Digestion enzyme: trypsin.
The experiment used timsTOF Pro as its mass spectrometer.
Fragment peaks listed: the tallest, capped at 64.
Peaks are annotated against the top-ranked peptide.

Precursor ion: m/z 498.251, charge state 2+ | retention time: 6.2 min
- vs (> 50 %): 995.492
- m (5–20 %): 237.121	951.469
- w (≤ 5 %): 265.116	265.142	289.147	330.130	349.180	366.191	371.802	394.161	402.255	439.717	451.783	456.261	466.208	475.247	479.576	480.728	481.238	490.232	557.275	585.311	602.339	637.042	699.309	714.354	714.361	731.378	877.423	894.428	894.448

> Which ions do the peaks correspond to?
  402.255 y3 +ARR
  602.339 y5 +EA
  731.378 y6 +E
  366.191 y6^2
  894.448 y7 +Y
  265.116 b2 +TY
  394.161 b3 +E
  456.261 y4-NH3
  585.311 y5-NH3
  714.354 y6-NH3
  877.423 y7-NH3
  237.121 a2
  995.492 precursor

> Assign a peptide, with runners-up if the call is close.
TYEEAARR
ID confidence: 99%

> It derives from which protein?
Small ribosomal subunit protein uS4 (rpsD, Q57DS5), residues 73 to 80.

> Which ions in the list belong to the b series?
b2 and b3.

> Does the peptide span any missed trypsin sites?
No cut occurred after R7, so the count is 1.

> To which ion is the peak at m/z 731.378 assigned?
Ion y6 is the peak at m/z 731.378: the last 6 residues (EEAARR), charge 1+.